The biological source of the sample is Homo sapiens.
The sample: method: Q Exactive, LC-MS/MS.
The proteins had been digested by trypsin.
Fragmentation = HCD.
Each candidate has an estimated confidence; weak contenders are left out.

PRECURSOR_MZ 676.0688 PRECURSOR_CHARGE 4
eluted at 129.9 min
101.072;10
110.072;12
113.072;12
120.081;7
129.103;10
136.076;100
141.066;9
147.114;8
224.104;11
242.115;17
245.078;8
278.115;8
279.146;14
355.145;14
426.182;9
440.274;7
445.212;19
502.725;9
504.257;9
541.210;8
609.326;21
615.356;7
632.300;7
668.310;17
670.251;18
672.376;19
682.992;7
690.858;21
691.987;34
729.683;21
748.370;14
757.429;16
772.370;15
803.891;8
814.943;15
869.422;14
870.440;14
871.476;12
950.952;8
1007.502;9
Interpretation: [+43.0058]-PTMADELYNQDYPIHSVEDRHK
Reliability: near certain, 99%
Not ruled out: none in contention
Formula: C116H173N33O40S; Monoisotopic mass: 2700.2238 Da; Error: +8.2 ppm; Intensity explained: 64%; Backbone bonds with an ion: 11 of 21; Taxon: Homo sapiens; Order taken from the database: M3-L7, N9-Q10, P13-I14, S16-D19, R20-H21
What each peak is: 101.072: imm(Q), 110.072: imm(H), 113.072: a1, 129.103: y1-H2O, 136.076: imm(Y), 141.066: b1, 147.114: y1, 224.104: b2-H2O, 242.115: b2, 245.078: int DE, 278.115: int YN, 355.145: b3-H2O, 426.182: b4-H2O, 440.274: y3, 504.257: y8 2+, 541.210: b5-H2O, 609.326: y10 2+, 670.251: b6-H2O, 690.858: y11 2+, 748.370: y12 2+, 803.891: y13-NH3 2+, 869.422: y14 2+, 870.440: y7, 950.952: y15 2+, 1007.502: y8